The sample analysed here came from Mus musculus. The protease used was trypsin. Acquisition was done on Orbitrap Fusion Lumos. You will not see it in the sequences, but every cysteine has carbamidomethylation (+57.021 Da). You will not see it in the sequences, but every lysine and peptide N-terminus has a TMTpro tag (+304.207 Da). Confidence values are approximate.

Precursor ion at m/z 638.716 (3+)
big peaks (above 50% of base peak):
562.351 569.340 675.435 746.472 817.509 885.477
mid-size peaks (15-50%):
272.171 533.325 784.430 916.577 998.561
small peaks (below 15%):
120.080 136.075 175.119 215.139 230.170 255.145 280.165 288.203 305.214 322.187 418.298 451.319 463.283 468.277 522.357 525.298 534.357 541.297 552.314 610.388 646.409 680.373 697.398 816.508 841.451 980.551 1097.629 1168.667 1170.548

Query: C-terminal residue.
R, that is, arginine.

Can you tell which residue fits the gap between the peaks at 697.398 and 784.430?
The two peaks differ by 87.032; this matches serine (S), residue mass 87.032.

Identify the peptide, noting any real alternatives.
#1 TGVLAAVLTSQPSIPR - 99%

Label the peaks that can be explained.
746.47: b5, 817.51: b6, 675.44: b4, 569.34: y5, 562.35: b3, 885.48: y8, 998.56: y9, 784.43: y7, 916.58: b7, 272.17: y2, 255.15: y2-NH3, 697.40: y6, 1097.63: y10, 175.12: y1, 463.28: b2, 534.36: a3, 305.21: intact tag, 215.14: internal LT, 1168.67: y11, 680.37: y6-NH3, 980.55: y9-H2O, 552.31: y5-NH3

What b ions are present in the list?
b2, b3, b4, b5, b6 and b7.

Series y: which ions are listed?
y1, y2, y5, y6, y7, y8, y9, y10 and y11.

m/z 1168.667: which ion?
Ion y11 is the peak at m/z 1168.667: the last 11 residues (AVLTSQPSIPR), charge 1+.